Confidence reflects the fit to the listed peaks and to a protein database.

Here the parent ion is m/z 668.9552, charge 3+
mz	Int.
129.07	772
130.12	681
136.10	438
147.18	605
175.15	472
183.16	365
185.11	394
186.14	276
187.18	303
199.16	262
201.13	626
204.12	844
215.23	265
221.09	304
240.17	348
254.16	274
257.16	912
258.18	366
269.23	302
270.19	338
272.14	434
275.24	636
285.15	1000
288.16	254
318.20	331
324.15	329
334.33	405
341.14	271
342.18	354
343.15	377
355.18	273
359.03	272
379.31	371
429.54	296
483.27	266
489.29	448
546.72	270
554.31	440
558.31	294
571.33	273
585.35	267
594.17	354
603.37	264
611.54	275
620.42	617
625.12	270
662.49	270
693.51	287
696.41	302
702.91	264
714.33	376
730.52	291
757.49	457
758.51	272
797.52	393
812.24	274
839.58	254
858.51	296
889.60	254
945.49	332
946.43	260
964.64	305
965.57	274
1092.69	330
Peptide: HFGSS[Phospho]SETFSTHMTLAGK
Match confidence: about even, 40%
Could also be: HFGS[Phospho]SSETFSTHMTLAGK (less likely, 30%); HFGSSS[Phospho]ETFSTHMTLAGK (less likely, 15%); HFGSSSET[Phospho]FSTHMTLAGK (less likely, 5%)
From protein: DmX-like protein 1 (Dmxl1, Q6PNC0); Organism: Mus musculus
Assigned peaks (top candidate):
y1	147.18
y2	204.12
b4 2+	215.23
a2 or y3-H2O	257.16
y3	275.24
b2	285.15
b3-H2O	324.15
b3	342.18
y5	489.29
y10 2+	546.72
b6-H3PO4	585.35
y6-NH3	603.37
y6	620.42
b11 2+	625.12
b12 2+	693.51
b7-H3PO4	714.33
y7	757.49
y7 isotope	758.51
b7	812.24
y8	858.51
y9	945.49
y10	1092.69

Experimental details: Species: Mus musculus. Recorded on Orbitrap Fusion Lumos. Fragments were measured at unit resolution, so match them within 0.5 m/z.